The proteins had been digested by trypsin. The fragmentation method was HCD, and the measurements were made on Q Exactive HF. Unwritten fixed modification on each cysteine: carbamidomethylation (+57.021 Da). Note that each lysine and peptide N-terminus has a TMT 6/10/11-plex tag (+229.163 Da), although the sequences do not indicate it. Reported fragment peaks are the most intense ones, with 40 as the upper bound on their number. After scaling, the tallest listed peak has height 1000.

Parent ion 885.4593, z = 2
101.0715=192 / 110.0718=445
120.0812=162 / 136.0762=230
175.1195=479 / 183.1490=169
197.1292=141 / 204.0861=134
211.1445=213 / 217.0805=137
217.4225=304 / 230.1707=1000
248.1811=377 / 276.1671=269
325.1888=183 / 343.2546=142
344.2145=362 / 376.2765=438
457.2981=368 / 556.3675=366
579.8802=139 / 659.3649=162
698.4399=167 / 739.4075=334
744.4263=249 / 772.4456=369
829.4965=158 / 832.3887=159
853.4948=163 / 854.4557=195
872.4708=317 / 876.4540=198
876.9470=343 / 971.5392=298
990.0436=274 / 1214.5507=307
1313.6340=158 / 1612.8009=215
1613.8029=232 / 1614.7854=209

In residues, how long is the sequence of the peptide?
13 amino acid residues.

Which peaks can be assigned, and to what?
101.07 is Q immonium, 120.08 is F immonium, 175.12 is y1, 230.17 is whole tag, 276.17 is y2, 344.21 is b1, 457.30 is b2, 556.37 is b3, 829.50 is b6, 876.45 is prec-18(2+), 876.95 is prec-17(2+), 1214.55 is y10

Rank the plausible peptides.
NLVSSVFCTQETR (0.99)

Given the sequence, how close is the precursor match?
The error is +3.4 ppm relative to the theoretical m/z of 885.4563.

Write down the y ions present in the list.
y1, y2 and y10.

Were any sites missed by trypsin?
No missed cleavages.

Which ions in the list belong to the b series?
b1, b2, b3 and b6.